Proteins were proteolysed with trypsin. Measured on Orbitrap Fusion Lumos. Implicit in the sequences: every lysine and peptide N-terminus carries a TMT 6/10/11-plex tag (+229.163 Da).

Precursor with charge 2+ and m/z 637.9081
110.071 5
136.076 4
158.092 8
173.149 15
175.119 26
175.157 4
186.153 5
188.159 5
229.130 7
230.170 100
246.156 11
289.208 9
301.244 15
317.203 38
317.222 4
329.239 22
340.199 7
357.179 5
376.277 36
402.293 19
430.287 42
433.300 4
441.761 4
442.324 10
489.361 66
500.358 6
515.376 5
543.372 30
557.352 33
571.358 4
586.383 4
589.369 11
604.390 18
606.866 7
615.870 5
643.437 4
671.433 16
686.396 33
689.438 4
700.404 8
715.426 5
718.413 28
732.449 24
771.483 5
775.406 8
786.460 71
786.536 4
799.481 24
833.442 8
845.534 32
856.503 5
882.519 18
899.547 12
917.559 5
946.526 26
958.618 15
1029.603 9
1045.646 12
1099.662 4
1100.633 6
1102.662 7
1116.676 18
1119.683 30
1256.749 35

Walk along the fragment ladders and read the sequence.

In neutral form, the 2+ precursor at m/z 637.9081 has a mass of 1273.802 Da.

y ions in order from the C-terminus, measured from water plus a proton (19.018):
y1 376.277: +357.259 = K(+229.16)
y2 489.361: +113.084 = L/I
y3 604.390: +115.029 = D
y4 732.449: +128.059 = Q
y5 845.534: +113.085 = L/I
y6 958.618: +113.084 = L/I
Step from the last y ion to MH+: 316.19 = S with the terminal +229.16

b ladder (N-terminus first), start = proton (1.007):
b1 317.203: +316.196 = S with the terminal +229.16
b2 430.287: +113.084 = L/I
b3 543.372: +113.085 = L/I
b4 671.433: +128.061 = Q
b5 786.460: +115.027 = D
b6 899.547: +113.087 = L/I
How far from the last b ion to MH+ minus water? 357.25 = K(+229.16)

The peptide in the match is SIIQDLK, at 1273.801 Da by calculation. The masses do not tell L from I, so that choice is not read from the ladders.

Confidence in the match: good, 90%
Other possibilities: SLLQDLK - speculative, 5%
Peaks accounted for (top candidate): tag ion (230.170) | a1 (289.208) | b1 (317.203) | internal IQD (357.179) | y1 (376.277) | a2 (402.293) | b2 (430.287) | y2 (489.361) | a3 (515.376) | b3 (543.372) | y3-H2O (586.383) | y3 (604.390) | a4 (643.437) | b4 (671.433) | y4-NH3 (715.426) | y4 (732.449) | b5 (786.460) | y5 (845.534) | b6-NH3 (882.519) | b6 (899.547) | y6 (958.618)